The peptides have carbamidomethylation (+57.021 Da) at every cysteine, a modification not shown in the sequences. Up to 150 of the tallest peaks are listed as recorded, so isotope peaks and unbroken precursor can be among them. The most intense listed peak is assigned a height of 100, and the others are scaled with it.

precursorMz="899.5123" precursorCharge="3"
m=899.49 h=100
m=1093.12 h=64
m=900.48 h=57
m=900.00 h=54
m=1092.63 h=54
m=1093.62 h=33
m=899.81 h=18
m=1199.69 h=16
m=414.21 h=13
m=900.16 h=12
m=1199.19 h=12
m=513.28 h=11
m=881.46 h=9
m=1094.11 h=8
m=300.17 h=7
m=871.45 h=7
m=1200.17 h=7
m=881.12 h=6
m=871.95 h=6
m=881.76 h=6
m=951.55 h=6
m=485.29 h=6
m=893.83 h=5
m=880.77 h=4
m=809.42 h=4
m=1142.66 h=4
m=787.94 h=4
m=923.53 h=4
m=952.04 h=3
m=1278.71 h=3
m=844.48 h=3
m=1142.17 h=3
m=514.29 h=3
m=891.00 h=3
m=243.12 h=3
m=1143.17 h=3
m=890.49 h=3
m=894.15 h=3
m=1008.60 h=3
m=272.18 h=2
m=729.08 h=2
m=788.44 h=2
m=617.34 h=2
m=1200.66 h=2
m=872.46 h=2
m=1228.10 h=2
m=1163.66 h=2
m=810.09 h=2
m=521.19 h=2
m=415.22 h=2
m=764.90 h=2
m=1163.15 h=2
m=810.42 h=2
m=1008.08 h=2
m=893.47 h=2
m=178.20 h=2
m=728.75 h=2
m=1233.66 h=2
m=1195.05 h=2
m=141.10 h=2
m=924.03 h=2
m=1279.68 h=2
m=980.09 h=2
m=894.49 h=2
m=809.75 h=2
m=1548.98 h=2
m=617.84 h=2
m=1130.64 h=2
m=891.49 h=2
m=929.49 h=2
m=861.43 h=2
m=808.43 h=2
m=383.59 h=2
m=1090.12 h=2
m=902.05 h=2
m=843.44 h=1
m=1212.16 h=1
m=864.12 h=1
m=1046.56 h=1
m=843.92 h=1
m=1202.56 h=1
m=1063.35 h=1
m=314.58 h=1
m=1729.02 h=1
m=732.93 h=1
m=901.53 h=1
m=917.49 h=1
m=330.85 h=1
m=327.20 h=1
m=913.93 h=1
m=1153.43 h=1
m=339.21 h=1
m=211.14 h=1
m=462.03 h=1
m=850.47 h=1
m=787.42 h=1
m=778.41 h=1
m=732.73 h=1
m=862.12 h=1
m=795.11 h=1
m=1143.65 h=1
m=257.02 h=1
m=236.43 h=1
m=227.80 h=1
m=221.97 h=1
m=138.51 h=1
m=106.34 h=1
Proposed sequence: LWNVPQLPFIRVPPSIYDTSLLK
ID confidence: 90%
Mods: none
Molecular formula: C130H202N30O32
Calculated monoisotopic mass: 2695.5101 Da
Explained intensity: 37%
Peak assignments: 1093.12 -> y19^2 isotope; 1092.63 -> y19^2; 1093.62 -> y19^2 2nd isotope; 1199.69 -> y21^2 isotope; 414.21 -> b3; 1199.19 -> y21^2; 513.28 -> b4; 300.17 -> b2; 485.29 -> a4; 893.83 -> precursor-NH3^3; 1142.66 -> y20^2 isotope; 923.53 -> y16^2; 1142.17 -> y20^2; 514.29 -> b4 isotope; 1143.17 -> y20^2 2nd isotope; 272.18 -> a2; 617.34 -> y11^2; 415.22 -> b3 isotope; 1233.66 -> y11; 924.03 -> y16^2 isotope; 980.09 -> y17^2; 617.84 -> y11^2 isotope; 211.14 -> internal-LP

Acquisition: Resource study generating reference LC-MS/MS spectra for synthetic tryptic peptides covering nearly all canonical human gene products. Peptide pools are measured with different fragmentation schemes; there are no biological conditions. The sample: run type: standard. Spectra were acquired by HCD fragmentation. The sample consists of synthetic peptides.